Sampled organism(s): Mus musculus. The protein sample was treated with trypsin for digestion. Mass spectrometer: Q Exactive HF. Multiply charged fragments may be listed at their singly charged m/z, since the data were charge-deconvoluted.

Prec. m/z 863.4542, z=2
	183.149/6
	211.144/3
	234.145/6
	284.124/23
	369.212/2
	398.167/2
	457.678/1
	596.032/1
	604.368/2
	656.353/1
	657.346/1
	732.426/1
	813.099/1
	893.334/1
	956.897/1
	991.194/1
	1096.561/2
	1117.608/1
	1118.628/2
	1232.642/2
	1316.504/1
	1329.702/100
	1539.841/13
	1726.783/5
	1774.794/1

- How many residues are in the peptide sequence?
  17 amino acid residues.

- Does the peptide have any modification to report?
  Nope.

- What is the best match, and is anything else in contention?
  DAPLPDGQSLQGTLVSK
Estimated confidence: secure

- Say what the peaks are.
  183.15: int(PL-28) | 211.14: int(PL) | 234.15: y2 | 284.12: b3 | 398.17: int(PDGQ) | 604.37: y6 | 656.35: y13-18^2 | 732.43: y7 | 1232.64: y12 | 1329.70: y13 | 1539.84: y15

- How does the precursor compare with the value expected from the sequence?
  The computed m/z is 863.4545; the error is therefore -0.4 ppm.